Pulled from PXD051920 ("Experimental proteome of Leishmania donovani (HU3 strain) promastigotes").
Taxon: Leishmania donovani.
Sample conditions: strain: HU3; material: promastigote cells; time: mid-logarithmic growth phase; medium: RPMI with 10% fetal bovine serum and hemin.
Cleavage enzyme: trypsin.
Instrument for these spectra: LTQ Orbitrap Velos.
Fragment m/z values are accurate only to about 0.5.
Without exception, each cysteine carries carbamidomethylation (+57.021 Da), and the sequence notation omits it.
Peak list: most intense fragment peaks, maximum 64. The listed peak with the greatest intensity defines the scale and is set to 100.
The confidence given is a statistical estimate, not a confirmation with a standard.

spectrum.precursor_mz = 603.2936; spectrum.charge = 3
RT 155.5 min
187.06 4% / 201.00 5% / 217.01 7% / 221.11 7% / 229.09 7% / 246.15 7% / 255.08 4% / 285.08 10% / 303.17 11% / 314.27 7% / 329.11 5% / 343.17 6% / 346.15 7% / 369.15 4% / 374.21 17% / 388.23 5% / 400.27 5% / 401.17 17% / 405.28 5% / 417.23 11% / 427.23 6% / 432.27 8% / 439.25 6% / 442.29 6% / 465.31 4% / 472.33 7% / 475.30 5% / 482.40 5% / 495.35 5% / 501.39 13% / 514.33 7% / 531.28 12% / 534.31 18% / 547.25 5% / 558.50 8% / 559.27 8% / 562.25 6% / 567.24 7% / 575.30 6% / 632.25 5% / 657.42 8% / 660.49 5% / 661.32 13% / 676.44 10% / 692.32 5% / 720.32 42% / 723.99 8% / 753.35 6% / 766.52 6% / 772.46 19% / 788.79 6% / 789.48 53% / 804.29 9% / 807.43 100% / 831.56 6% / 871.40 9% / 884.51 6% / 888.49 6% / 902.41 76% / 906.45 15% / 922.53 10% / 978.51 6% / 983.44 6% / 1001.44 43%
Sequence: CTGLVEELVSEGCAGVK
How sure: 99%
Close rivals: none found
Modified residues: only the fixed ones
Formula: C74H126N20O28S2
Calculated monoisotopic mass: 1806.8492 Da
Explained intensity: 55%
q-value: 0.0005
Measured neutral mass: 1806.859 Da
Order not fixed by the main ion series: C1-L4, E11-G12
Identified fragments:
246.15 y2 +VK
303.17 y3 +G
374.21 y4 +A
534.31 y5 +C
720.32 y7 +EG
807.43 y8 +S
906.45 y9 +V
432.27 b4
531.28 b5 +V
789.48 b7 +EE
902.41 b8 +L
1001.44 b9 +V
753.35 b14++
831.56 b16++ +GV
501.39 b9++ or y10-H2O++